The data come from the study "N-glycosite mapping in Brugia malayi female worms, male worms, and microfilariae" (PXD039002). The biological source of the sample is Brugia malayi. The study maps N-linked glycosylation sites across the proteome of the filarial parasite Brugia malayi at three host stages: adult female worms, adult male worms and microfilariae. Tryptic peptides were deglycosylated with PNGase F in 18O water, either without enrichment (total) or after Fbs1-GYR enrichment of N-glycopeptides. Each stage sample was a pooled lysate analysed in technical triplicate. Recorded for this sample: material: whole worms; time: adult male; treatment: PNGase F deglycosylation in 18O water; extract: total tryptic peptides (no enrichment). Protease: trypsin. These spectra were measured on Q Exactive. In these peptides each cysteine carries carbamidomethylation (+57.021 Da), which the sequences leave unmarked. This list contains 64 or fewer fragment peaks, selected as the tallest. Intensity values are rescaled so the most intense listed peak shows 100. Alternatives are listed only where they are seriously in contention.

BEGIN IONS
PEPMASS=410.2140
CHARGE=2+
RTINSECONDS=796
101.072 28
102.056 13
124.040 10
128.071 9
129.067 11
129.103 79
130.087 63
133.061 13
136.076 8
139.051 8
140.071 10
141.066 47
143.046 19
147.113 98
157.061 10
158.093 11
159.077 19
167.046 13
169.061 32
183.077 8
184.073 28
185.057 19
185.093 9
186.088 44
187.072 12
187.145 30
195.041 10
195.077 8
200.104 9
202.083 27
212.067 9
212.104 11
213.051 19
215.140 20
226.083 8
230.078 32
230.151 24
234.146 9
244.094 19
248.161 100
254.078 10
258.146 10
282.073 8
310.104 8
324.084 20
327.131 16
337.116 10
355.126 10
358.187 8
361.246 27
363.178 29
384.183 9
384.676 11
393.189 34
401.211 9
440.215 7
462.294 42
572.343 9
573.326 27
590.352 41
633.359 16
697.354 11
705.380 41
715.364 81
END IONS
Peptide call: NDQTLTK
Estimated confidence: very strong, 99%
Modifications: none; Molecular formula: C33H58N10O14; Calculated mass: 818.4134 Da; Neutral mass: 818.413 Da; Order not shown by the fragments: none
Marked peaks:
immonium Q: 101.072
y1-H2O: 129.103
y1-NH3: 130.087
y1: 147.113
a2: 202.083
b2-H2O: 212.067
b2-NH3: 213.051
b2: 230.078
y2-H2O: 230.151
y2: 248.161
y3: 361.246
precursor-H2O++: 401.211
y4: 462.294
y5-H2O: 572.343
y5-NH3: 573.326
y5: 590.352
y6: 705.380